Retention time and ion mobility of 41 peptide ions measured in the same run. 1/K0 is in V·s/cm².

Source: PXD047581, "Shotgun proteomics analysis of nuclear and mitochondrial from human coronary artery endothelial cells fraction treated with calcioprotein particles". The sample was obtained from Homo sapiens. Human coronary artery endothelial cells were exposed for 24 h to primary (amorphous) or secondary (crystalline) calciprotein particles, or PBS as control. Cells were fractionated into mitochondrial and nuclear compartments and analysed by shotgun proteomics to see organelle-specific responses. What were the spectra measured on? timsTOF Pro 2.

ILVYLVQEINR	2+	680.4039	40.9	0.974
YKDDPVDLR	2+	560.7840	13.1	0.880
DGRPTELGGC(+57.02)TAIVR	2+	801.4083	18.9	1.036
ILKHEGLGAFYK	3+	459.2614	16.8	0.807
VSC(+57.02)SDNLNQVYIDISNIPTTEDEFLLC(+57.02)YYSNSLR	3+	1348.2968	53.3	1.218
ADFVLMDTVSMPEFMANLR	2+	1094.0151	52.5	1.200
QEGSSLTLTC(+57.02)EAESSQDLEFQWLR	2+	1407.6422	47.3	1.386
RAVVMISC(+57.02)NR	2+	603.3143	11.2	0.896
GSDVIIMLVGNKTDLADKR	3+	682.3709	35.3	0.938
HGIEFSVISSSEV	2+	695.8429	36.9	0.959
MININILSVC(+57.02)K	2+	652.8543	41.4	0.962
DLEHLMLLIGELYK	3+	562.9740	53.6	0.852
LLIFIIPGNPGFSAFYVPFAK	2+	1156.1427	54.4	1.303
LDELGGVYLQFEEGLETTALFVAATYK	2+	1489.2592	54.5	1.422
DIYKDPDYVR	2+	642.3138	16.2	0.943
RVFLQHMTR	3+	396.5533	9.7	0.746
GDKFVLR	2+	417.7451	11.4	0.776
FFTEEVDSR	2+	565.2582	20.0	0.880
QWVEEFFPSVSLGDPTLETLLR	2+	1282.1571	53.4	1.333
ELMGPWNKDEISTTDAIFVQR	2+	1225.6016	42.9	1.287
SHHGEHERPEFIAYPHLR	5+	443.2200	17.9	0.791
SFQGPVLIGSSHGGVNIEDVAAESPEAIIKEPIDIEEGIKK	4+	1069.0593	47.7	1.180
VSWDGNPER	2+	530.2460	13.1	0.839
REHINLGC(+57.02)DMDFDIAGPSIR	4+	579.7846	36.3	0.888
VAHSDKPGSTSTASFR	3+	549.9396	7.7	0.799
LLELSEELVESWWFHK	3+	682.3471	51.8	0.936
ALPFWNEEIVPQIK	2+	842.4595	48.5	1.097
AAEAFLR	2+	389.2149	19.5	0.768
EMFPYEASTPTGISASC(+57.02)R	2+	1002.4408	33.1	1.154
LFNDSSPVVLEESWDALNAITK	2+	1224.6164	52.3	1.346
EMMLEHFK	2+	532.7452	19.2	0.848
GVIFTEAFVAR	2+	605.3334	38.4	0.908
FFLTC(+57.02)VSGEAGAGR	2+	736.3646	31.6	1.002
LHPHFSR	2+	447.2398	7.3	0.799
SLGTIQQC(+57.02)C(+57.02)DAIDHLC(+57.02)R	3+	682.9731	27.2	0.908
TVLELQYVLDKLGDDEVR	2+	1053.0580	48.7	1.221
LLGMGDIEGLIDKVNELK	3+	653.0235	51.3	0.868
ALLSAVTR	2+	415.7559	18.6	0.758
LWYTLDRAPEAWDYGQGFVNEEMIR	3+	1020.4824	48.5	1.054
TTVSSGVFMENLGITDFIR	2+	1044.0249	51.0	1.195
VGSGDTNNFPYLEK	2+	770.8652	26.4	1.010